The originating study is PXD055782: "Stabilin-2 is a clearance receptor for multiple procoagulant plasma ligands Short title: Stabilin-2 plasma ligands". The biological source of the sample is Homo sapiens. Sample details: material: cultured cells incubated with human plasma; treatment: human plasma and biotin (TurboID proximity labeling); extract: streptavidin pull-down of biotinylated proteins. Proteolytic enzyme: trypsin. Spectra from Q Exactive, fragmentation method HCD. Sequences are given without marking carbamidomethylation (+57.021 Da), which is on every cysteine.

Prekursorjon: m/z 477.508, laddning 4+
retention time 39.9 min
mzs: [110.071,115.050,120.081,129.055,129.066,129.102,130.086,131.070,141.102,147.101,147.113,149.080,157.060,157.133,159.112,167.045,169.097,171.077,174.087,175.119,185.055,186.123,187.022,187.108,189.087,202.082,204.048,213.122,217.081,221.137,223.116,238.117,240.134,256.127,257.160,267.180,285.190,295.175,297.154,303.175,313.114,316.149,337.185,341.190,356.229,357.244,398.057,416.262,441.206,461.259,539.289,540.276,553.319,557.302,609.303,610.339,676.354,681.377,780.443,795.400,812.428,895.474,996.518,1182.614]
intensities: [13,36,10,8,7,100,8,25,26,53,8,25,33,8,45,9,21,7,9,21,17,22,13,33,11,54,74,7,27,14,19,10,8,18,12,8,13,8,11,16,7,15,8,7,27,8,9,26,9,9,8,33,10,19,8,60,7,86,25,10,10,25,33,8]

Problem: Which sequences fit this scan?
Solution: SNAGKVPASVTDVAGHLQR
Reliability: firm

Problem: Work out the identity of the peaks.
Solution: y_1 +R (175.119) | y_2 +Q (303.175) | y_3 +L (416.262) | y_4 +H (553.319) | y_5 +G (610.339) | y_6 +A (681.377) | y_6^2+ (341.190) | y_7 +V (780.443) | y_8 +D (895.474) | y_9 +T (996.518) | y_11 +SV (1182.614) | b_2 +SN (202.082) | b_6 (557.302) | b_9 +PAS (812.428) | b_2-17 (185.055) | b_4-17 (313.114) | b_5-17 (441.206) | b_6-18 (539.289) | b_6-17 (540.276) | b_9-17 (795.400) | a_2 (174.087) | internal PAS-18 (238.117) | internal PAS (256.127) | internal AGK (257.160) | internal GKV (285.190) | internal VTD (316.149) | internal AGKV (356.229) | imm(H) (110.071)

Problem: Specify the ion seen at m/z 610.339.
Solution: Assignment for m/z 610.339: y_5, i.e. the last 5 residues (GHLQR), charge 1+.

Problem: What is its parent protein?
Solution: Volume-regulated anion channel subunit LRRC8E (LRRC8E, Q6NSJ5), residues 544 to 562.